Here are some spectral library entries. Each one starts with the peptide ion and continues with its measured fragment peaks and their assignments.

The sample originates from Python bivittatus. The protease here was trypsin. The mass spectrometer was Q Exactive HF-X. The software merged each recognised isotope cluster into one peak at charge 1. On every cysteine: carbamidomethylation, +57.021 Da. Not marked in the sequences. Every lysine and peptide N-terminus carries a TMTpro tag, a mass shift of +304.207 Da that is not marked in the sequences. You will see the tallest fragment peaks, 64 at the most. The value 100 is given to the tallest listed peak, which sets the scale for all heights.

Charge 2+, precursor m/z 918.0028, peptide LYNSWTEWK
110.072 11
120.081 11
136.076 5 immonium Y
159.092 6 immonium W
167.093 7
173.150 4
175.119 9
230.170 31
232.177 9
233.180 13
248.194 4
305.215 34 intact tag
323.225 17
388.288 11
390.304 22 a1
418.299 57 b1
434.258 5
451.320 58 y1
517.368 7
547.342 4
553.368 4 a2
580.362 4
581.362 21 b2
618.378 7
637.400 40 y2
667.409 3 a3
695.405 20 b3
748.431 4 y3-H2O
754.443 4 a4
764.428 4 b4-H2O
765.447 5
766.443 20 y3
782.437 18 b4
867.491 24 y4
893.508 10
922.503 4
940.522 10 a5
950.505 7 b5-H2O
968.517 14 b5
1006.590 5
1051.555 5 b6-H2O
1053.569 11 y5
1069.565 14 b6
1140.601 12 y6
1157.606 9
1170.612 4 a7
1180.592 8 b7-H2O
1198.607 29 b7
1254.644 10 y7
1256.673 6
1356.691 6 a8
1384.688 10 b8
1417.709 11 y8
1530.792 6
1602.827 3
1605.836 7
1656.843 8
1661.861 19
1673.875 5
1674.864 36
1678.879 100
1746.902 11
1816.979 12
1835.001 97 p
Estimated confidence: 99%

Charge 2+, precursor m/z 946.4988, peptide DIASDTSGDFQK
138.055 3
179.170 2
230.170 11
232.177 2
233.180 7
305.215 10 intact tag
323.225 3
388.290 5
418.299 3
420.242 27 b1
451.320 23 y1
505.331 2 a2
522.357 2
533.326 11 b2
547.341 3
562.349 2 y2-NH3
579.379 6 y2
604.363 11 b3
634.373 4
691.393 3 b4
726.447 23 y3
806.422 18 b5
830.491 2
841.474 3 y4
898.496 3 y5
899.498 4
907.470 2 b6
908.473 2
933.533 3
934.534 4
959.539 2
960.539 2
985.528 3 y6
986.532 4
994.503 1 b7
995.505 2
1051.521 2 b8
1062.571 2
1068.551 2
1086.575 15 y7
1148.538 1 b9-H2O
1166.549 20 b9
1202.609 4
1258.696 2
1289.636 9
1313.619 6 b10
1317.633 2
1331.640 2
1360.673 9
1442.678 8
1459.686 2
1473.761 7
1588.780 4
1642.796 2
1660.812 3
1663.827 3
1713.840 5
1715.832 2
1717.838 1
1718.854 6
1731.853 34
1735.865 42
1874.971 10
1892.987 100
Estimated confidence: 99%

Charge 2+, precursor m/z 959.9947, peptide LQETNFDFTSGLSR
110.072 4
120.081 7 immonium F
136.076 9
158.092 4 y1-NH3
175.119 13 y1
230.170 26
232.111 5
232.177 4
233.180 8
245.125 4 y2-NH3
260.106 3
305.214 27 intact tag
323.225 44
388.288 6
390.304 15 a1
418.299 36 b1
432.257 4 y4
451.320 28
517.365 3
531.384 4
546.357 9 b2
580.363 17
614.420 4
652.363 6
675.400 9 b3
709.406 9
766.427 45
767.402 55 y7
776.446 4 b4
783.399 3
879.511 27
978.580 6
1009.626 7
1029.498 3 y9
1037.557 3 b6
1037.567 6
1103.511 4
1126.517 3 y10-NH3
1137.607 12
1143.542 7 y10
1152.585 16 b7
1164.748 52
1245.592 18
1301.808 6
1373.632 9 y12
1485.667 5
1502.695 15
1615.780 5
1687.822 3
1690.821 6
1741.829 11
1743.823 5
1745.845 20
1758.849 47
1763.865 100
1901.967 13
1919.984 98
2111.132 5
2152.218 4
2253.200 12
2267.244 7
2338.287 6
2391.308 3
2409.324 7
Estimated confidence: 99%